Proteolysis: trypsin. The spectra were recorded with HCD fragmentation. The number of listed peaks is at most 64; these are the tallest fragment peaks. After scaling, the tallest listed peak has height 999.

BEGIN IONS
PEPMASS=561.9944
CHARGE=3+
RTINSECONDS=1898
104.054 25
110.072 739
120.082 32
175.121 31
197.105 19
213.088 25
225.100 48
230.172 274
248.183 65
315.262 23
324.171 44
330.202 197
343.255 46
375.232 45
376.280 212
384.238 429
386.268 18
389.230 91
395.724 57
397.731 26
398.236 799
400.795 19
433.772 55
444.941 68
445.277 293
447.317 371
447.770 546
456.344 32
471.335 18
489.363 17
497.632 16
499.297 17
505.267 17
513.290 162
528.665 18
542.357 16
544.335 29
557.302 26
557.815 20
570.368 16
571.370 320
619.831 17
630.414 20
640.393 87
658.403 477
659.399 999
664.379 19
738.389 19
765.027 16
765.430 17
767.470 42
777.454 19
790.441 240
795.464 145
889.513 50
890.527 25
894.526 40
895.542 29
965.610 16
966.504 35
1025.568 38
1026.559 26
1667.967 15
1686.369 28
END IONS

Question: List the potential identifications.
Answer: [TMT6plex]-LIDSHVMPDAK[TMT6plex]
Confidence in the match: confident, 99%
Runners-up: none found

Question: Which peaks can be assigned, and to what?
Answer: y4+ = 659.40 | b5++ = 398.24 | imm H = 110.07 | b6++ = 447.77 | b4+ = 658.40 | y2+ = 447.32 | b3+ = 571.37 | tag ion = 230.17 | y5+ = 790.44 | y1+ = 376.28 | y4++ = 330.20 | b7++ = 513.29 | b5+ = 795.46 | b5-H2O++ = 389.23 | b4-H2O+ = 640.39 | y5++ = 395.72 | y6+ = 889.51 | SH internal = 225.10 | b1+ = 343.26 | SHV internal = 324.17 | a5+ = 767.47 | b6+ = 894.53 | b7+ = 1025.57 | b2+ = 456.34 | y3-H2O+ = 544.34 | y8++ = 557.30 | PD internal = 213.09 | imm M = 104.05 | a1+ = 315.26 | b5-H2O+ = 777.45 | SH-CO internal = 197.11

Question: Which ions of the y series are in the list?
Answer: y1, y2, y4, y5, y6 and y8.

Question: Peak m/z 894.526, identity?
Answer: The peak at m/z 894.526 belongs to b6+, i.e. the first 6 residues (LIDSHV), charge 1+.